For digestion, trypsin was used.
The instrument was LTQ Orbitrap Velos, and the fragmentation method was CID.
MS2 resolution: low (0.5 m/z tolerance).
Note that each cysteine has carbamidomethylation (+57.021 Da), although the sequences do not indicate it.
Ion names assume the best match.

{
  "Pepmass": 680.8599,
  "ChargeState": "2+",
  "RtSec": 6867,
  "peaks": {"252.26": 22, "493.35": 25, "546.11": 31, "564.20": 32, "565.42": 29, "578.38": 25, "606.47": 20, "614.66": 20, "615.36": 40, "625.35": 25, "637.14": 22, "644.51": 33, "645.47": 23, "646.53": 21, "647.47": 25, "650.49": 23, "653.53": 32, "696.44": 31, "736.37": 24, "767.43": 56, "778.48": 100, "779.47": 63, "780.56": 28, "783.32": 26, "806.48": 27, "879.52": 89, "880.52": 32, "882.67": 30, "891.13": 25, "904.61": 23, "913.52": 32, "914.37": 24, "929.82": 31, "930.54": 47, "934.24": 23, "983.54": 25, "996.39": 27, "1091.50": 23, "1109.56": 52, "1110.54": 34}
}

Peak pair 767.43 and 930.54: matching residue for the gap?
Difference 163.11, in line with tyrosine (Y) (residue mass 163.06).

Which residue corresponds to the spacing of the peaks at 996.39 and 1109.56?
The interval measures 113.17 and matches leucine or isoleucine (L/I), residue mass 113.08.

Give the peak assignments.
252.26 (y2 +PK(+8.01)); 625.35 (y5 +EMI); 696.44 (y6 +A); 767.43 (y7 +A); 930.54 (y8 +Y); 736.37 (b7); 996.39 (b9 +EM); 1109.56 (b10 +I); 1091.50 (b10-H2O); 1110.54 (b10 M+1)

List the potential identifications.
SVMLYAAEMIPK(+8.01)
Conf.: 99%

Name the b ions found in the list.
b7, b9 and b10.

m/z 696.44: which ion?
The ion y6 accounts for m/z 696.44: the last 6 residues (AEMIPK), charge 1+.

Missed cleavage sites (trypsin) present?
Missed sites: 0.